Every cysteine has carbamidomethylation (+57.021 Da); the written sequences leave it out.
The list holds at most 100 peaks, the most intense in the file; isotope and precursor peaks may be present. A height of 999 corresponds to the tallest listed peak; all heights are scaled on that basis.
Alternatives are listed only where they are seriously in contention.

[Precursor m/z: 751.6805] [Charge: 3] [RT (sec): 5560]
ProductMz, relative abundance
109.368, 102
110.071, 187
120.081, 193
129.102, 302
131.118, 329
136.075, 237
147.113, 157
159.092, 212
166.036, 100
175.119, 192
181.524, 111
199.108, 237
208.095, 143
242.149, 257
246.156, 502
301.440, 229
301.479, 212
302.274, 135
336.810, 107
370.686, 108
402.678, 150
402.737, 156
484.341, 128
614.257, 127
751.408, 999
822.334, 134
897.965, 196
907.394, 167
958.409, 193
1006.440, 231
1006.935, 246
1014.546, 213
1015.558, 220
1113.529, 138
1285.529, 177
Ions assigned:
  175.119 y1
  246.156 y2
  822.334 y7
  1285.529 y11
  907.394 y15²⁺
  1006.440 y17²⁺
  242.149 b2
  614.257 internal-PTWND
  136.075 immonium Y
  159.092 immonium W
  1006.935 y17²⁺ M+1
Match: LQPTWNDLGDKYNSMEDAR (prob. 0.90)
Mods: none
Calculated monoisotopic mass: 2252.0168 Da
Error: +1.3 ppm
Matched intensity: 33%
Backbone bonds with an ion: 6 of 18
Measured neutral mass: 2252.020 Da

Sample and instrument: The origin of the sample is Sus scrofa domesticus. Protease: trypsin. Note that the data were acquired on Q Exactive HF with HCD fragmentation.